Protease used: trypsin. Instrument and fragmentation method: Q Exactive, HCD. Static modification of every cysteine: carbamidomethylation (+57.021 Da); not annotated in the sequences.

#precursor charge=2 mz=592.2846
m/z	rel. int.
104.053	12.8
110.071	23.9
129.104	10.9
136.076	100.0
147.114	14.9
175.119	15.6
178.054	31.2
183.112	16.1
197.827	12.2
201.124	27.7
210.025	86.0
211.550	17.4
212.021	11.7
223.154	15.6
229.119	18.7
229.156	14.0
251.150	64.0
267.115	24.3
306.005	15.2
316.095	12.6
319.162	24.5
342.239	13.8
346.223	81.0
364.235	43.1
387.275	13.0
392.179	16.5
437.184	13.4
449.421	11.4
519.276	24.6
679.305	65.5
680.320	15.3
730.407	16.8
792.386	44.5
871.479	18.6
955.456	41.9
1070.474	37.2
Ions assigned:
147.114  y1
319.162  y3
519.276  y5
679.305  y6
792.386  y7
955.456  y8
1070.474  y9
229.119  b2
392.179  b3
129.104  y1-H2O
201.124  a2
437.184  internal-YLC
136.076  imm Y
What it could be:
1. LDYLCSIGDK | 99%
Calculated mass: 1182.5591 Da
Precursor error: -3.7 ppm
Share of listed intensity explained: 43%
Observed mass: 1182.555 Da
Order taken from the database: S6-I7, G8-D9